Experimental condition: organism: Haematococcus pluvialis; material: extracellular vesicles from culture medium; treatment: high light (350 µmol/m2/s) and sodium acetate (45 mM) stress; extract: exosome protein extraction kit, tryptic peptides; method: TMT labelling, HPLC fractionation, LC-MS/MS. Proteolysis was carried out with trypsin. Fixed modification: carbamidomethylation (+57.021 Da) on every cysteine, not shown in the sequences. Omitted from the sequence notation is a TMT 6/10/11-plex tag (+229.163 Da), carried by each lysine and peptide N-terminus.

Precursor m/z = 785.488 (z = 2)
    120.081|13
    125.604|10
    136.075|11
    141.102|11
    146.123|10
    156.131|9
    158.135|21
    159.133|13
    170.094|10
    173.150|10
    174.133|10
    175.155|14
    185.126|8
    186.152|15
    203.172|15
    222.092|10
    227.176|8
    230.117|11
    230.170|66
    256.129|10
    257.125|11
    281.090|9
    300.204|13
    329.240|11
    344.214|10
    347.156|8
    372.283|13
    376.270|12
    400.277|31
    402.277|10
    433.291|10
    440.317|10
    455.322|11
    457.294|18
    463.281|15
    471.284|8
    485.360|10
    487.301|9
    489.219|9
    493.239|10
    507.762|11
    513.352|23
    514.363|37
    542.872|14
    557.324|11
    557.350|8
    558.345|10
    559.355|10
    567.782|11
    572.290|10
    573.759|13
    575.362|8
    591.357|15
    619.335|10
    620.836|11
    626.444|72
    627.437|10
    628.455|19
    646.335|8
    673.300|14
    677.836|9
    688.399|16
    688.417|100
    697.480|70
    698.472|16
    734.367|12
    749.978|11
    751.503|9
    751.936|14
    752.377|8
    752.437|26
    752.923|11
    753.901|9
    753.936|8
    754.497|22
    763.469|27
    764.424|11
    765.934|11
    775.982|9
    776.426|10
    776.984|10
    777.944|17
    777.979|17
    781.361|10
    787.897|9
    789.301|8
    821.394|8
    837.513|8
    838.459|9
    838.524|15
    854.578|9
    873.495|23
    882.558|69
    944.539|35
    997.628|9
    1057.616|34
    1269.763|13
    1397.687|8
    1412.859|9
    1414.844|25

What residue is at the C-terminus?
K, lysine.

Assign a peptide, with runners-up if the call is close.
AVLLAGQPGTGK, confident

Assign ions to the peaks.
[(230.170, "cleaved tag"), (256.129, "int. PGT"), (257.125, "int. AGQ"), (372.283, "a2"), (376.270, "y1"), (400.277, "b2"), (433.291, "y2"), (485.360, "a3"), (513.352, "b3"), (591.357, "y4"), (626.444, "b4"), (688.417, "y5"), (697.480, "b5"), (754.497, "b6"), (776.984, "precursor-NH3 2+"), (873.495, "y7"), (882.558, "b7"), (944.539, "y8"), (1057.616, "y9"), (1269.763, "y11")]